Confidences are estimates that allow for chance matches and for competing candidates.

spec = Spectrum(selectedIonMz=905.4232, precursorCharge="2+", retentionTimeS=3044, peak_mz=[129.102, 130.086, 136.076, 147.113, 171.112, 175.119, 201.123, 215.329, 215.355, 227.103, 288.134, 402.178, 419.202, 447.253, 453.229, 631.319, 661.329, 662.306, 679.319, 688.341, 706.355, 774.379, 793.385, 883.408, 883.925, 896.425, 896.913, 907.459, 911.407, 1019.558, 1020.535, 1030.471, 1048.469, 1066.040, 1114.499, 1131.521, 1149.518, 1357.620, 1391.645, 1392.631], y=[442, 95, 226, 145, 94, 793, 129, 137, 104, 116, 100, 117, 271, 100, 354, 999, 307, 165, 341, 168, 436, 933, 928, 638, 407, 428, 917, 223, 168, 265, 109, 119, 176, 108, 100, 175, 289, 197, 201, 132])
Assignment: FDRLETHMTPEMFR
Confidence: 99%
Mods: none; Monoisotopic mass: 1808.8338 Da; Error: -1.1 ppm; Explained intensity: 51%; Bonds covered: 9 of 13; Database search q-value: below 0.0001; Measured neutral mass: 1808.832 Da
Assignments: 175.119: y1; 227.103: int(PE); 402.178: b3-17; 419.202: b3; 453.229: y3; 661.329: b5; 662.306: y5-17; 679.319: y5; 774.379: y12^2+; 896.425: precursor-18^2+; 896.913: precursor-17^2+; 911.407: y7; 1030.471: b8; 1048.469: y8; 1114.499: b9-17; 1131.521: b9; 1149.518: y9; 1357.620: b11; 1391.645: y11

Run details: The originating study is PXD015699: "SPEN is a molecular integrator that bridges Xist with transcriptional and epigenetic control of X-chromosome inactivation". The sample originates from Mus musculus. Sample conditions: material: nuclear extract; extract: GFP-trap immunoprecipitate. The enzyme used for digestion was trypsin. Instrument: Q Exactive HF-X, HCD.